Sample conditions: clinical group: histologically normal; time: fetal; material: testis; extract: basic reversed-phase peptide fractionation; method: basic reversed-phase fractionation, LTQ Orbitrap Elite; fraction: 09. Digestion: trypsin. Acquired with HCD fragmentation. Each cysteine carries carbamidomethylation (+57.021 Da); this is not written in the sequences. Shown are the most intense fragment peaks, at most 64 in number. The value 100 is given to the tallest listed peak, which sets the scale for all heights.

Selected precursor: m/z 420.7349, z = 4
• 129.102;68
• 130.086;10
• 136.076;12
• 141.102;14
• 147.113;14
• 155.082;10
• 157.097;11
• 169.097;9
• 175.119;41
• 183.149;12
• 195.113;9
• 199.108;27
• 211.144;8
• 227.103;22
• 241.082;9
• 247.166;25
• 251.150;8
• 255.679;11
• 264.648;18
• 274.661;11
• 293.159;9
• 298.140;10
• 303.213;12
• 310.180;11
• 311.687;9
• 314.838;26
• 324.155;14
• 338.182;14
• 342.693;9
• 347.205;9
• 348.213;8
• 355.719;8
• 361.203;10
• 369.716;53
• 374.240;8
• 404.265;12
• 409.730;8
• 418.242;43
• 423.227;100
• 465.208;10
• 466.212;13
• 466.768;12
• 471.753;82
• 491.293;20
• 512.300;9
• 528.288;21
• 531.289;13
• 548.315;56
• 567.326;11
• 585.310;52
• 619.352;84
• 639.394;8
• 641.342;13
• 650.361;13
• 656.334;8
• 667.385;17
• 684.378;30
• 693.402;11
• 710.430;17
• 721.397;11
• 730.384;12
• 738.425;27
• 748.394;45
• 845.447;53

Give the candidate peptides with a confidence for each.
{"(+43.01)-KRPLEAPPEAGSTKR": "99%"}

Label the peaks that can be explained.
175.119 = y1, 303.213 = y2, 404.265 = y3, 491.293 = y4, 548.315 = y5, 274.661 = y5++, 619.352 = y6, 310.180 = y6++, 748.394 = y7, 845.447 = y8, 423.227 = y8++, 471.753 = y9++, 314.838 = y9+++, 667.385 = b5, 738.425 = b6, 369.716 = b6++, 418.242 = b7++, 466.768 = b8++, 531.289 = b9++, 730.384 = y7-H2O, 650.361 = b5-NH3, 721.397 = b6-NH3, 361.203 = b6-NH3++, 409.730 = b7-NH3++, 639.394 = a5, 710.430 = a6, 141.102 = internal AP-CO, 169.097 = internal AP, 183.149 = internal PL-CO, 195.113 = internal PP, 199.108 = internal PE-CO, 211.144 = internal PL, 227.103 = internal PE, 298.140 = internal EAP, 324.155 = internal PPE

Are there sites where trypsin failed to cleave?
2, located after K1 and K14.

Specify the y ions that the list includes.
y1, y2, y3, y4, y5, y6, y7, y8 and y9.

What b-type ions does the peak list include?
b5, b6, b7, b8 and b9.